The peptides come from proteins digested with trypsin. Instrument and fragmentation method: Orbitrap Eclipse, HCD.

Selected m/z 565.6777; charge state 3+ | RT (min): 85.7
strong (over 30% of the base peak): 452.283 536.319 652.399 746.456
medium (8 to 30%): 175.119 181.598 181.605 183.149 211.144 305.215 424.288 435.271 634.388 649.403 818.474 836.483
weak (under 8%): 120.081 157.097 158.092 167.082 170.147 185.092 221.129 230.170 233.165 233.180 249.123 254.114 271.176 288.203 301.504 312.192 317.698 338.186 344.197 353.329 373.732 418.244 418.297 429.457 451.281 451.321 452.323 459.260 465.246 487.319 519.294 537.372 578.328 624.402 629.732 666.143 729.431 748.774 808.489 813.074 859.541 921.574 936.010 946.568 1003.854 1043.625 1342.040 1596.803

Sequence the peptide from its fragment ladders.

The precursor m/z of 565.6777 at charge 3+ translates to a neutral mass of 1694.011 Da.

Beginning at water plus a proton (19.018), read the y ions from the C-terminus:
y1 175.119: +156.101 = R
y2 288.203: +113.084 = L/I
y3 435.271: +147.068 = F
y4 536.319: +101.048 = T
y5 649.403: +113.084 = L/I
y6 746.456: +97.053 = P
y7 859.541: +113.085 = L/I
y8 946.568: +87.027 = S
y9 1043.625: +97.057 = P
From the last y ion up to MH+: 651.39 = a gap of unknown composition

b series, reading in from the N-terminus, initial value a proton (1.007):
b1 452.283: +451.276 = F with the terminal +304.21
b3 652.399: +200.116 = a gap that may be L/I + S, or T + V (this step gives no order)
b5 836.483: +184.084 = a gap that may be P + S (this step gives no order)

These singly charged ions give only part of the sequence: [TMTpro]-F[200.116]PSLPLTFLR. Mass does not tell L from I, so L stands for either.

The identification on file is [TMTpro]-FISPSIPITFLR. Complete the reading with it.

The gap of 200.116 is IS, calculated 200.116.
Total: 1694.009 Da calculated, 1694.011 Da from the precursor.

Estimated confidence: 99%
Fragment matches: 120.08: imm(F), 157.10: SP-CO internal, 158.09: y1-NH3, 167.08: SP-H2O internal, 175.12: y1, 183.15: IP-CO internal, 185.09: SP internal, 211.14: IP internal, 221.13: TF-CO internal, 249.12: TF internal, 271.18: y2-NH3, 288.20: y2, 305.22: intact tag, 312.19: PIT internal, 373.73: y6(2+), 418.24: y3-NH3, 424.29: a1, 435.27: y3, 452.28: b1, 459.26: PITF internal, 519.29: y4-NH3, 536.32: y4, 537.37: a2, 624.40: a3, 634.39: b3-H2O, 649.40: y5, 652.40: b3, 729.43: y6-NH3, 746.46: y6, 808.49: a5, 818.47: b5-H2O, 836.48: b5, 859.54: y7, 946.57: y8, 1043.63: y9